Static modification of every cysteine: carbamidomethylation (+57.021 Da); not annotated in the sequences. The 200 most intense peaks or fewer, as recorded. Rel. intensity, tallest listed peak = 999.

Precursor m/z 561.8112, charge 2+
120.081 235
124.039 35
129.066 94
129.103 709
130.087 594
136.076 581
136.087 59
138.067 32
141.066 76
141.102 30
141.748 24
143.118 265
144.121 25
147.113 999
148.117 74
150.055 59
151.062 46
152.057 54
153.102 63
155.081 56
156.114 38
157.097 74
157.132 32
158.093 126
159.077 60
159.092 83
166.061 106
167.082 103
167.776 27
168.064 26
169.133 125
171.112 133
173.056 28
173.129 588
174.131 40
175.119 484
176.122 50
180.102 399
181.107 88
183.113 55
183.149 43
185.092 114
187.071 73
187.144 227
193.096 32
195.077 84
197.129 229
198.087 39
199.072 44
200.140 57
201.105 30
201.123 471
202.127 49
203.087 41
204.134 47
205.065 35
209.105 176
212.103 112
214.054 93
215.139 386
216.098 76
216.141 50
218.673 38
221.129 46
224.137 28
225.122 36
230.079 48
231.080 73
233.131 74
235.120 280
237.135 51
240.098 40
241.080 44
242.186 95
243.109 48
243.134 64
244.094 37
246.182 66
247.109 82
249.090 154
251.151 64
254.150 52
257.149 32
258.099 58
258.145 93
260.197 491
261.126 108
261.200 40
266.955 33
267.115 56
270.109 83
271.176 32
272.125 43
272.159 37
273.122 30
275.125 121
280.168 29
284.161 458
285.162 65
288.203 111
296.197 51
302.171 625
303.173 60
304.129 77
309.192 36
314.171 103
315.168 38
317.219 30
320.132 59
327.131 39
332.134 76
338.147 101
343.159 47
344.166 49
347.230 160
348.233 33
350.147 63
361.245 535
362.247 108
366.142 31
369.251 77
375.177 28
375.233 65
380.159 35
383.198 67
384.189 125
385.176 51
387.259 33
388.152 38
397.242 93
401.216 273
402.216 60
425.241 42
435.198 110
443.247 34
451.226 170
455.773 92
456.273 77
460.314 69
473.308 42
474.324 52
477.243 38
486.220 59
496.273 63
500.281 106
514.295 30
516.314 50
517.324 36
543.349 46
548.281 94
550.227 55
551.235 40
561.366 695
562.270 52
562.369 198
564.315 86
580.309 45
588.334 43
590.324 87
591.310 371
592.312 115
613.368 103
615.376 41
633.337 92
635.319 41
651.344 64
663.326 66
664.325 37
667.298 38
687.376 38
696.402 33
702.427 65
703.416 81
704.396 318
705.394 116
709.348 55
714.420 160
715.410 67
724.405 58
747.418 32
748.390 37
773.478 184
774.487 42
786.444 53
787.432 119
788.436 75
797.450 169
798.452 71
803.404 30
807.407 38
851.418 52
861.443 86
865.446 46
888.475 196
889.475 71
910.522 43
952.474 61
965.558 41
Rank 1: DPHAEIISIK - 0.99
Mods: none
Formula: C50H83N13O16
Calculated mass: 1121.6081 Da
Mass error: -0.2 ppm
Intensity explained: 19%
Bond coverage: 7 of 9
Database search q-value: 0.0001
Source protein: HTH-type transcriptional regulatory protein TyrR (tyrR, B4EWJ9)
Location: 142-151
Taxon: Proteus mirabilis
Neutral mass: 1121.608 Da
Peak assignments: 147.113 -> y1+; 260.197 -> y2+; 347.230 -> y3+; 460.314 -> y4+; 773.478 -> y7+; 455.773 -> y8++; 350.147 -> b3+; 550.227 -> b5+; 129.103 -> y1-H2O+; 130.087 -> y1-NH3+; 242.186 -> y2-H2O+; 195.077 -> b2-H2O+; 332.134 -> b3-H2O+; 185.092 -> a2+; 148.117 -> y1+ isotope; 261.200 -> y2+ isotope; 348.233 -> y3+ isotope; 456.273 -> y8++ isotope; 551.235 -> b5+ isotope; 774.487 -> y7+ isotope
Looks chimeric with: AVTM[Oxidation]ISESLR (2+), giving 171.112 -> b2+; 175.119 -> y1+; 272.159 -> b3+; 288.203 -> y2+; 375.233 -> y3+; 591.310 -> y5+; 704.396 -> y6+; 952.474 -> y8+

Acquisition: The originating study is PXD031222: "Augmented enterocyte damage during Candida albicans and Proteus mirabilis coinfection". Organisms in this study: Candida albicans and Proteus mirabilis HI4320. Recorded for this sample: strain: HI4320; medium: KBM cell culture medium; treatment: none (unconditioned medium); time: 5 h. The protease used was trypsin. Which instrument? Q Exactive HF.